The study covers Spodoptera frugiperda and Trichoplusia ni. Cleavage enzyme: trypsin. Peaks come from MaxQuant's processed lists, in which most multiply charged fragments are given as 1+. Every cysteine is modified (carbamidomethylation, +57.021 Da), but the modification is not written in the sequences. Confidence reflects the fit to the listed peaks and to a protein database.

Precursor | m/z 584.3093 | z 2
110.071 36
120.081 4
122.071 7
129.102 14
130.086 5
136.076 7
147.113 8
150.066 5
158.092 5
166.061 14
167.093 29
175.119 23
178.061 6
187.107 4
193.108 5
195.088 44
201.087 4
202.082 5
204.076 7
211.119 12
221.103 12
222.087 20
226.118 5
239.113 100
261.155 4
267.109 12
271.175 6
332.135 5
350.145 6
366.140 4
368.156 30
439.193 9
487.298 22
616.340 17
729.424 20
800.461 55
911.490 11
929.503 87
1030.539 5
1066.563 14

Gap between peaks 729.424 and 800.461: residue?
A gap of 71.037 fits alanine (A), residue mass 71.037.

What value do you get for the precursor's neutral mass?
The neutral mass is 1166.604 Da, from (m/z − 1.00728) × 2.

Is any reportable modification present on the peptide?
No.

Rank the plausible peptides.
#1 THEAIEAQIR - 99%

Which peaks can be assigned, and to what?
H immonium: 110.071
y1-NH3: 158.092
y1: 175.119
internal-EA: 201.087
a2: 211.119
b2-H2O: 221.103
b2: 239.113
internal-HE: 267.109
y2-NH3: 271.175
b3-H2O: 350.145
b3: 368.156
b4: 439.193
y4: 487.298
y5: 616.340
y6: 729.424
y7: 800.461
y8-H2O: 911.490
y8: 929.503
y9: 1066.563

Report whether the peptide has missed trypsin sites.
It has none.

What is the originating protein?
Splicing factor 3B subunit 1 (LOC118267312, A0A9R0E5H7, Spodoptera frugiperda), residues 7 to 16; the same sequence is also encoded elsewhere (other genes: 3).

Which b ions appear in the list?
b2, b3 and b4.